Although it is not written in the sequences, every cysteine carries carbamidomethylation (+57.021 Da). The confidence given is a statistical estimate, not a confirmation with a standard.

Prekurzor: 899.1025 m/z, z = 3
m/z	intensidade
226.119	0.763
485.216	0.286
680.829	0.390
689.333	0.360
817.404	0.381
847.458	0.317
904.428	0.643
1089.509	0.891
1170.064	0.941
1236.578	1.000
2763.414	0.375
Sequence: AGPMGAVFRPDNFVFGQSGAGNNWAK - 90%
Modified residues: none | Chemical formula: C121H175N35O34S | Mass error: +3.5 ppm | Explained intensity: 89% | Bonds covered: 9 of 25 | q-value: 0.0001 | Neutral mass: 2694.286 Da
Peaks accounted for: 226.119: b3, 485.216: b6, 680.829: b13^2+, 689.333: y6, 817.404: y8, 904.428: y9, 1089.509: y11, 1170.064: y22^2+, 1236.578: y12

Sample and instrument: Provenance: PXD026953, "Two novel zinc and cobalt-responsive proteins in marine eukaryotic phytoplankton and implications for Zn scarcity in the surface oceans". Log-phase biomass pooled from duplicate cultures; SDS/HEPES lysis, DTT/iodoacetamide, magnetic bead (SP3-like) cleanup, overnight trypsin digestion; reverse-phase LC-MS/MS on a Q Exactive, technical triplicate injections, spectral counting. The sample: organism: Thalassiosira pseudonana; strain: CCMP1335; material: whole cells; treatment: zinc added (no cobalt); time: log phase; medium: EDTA-buffered trace metal seawater medium. enzyme=trypsin. The mass spectrometer was Q Exactive.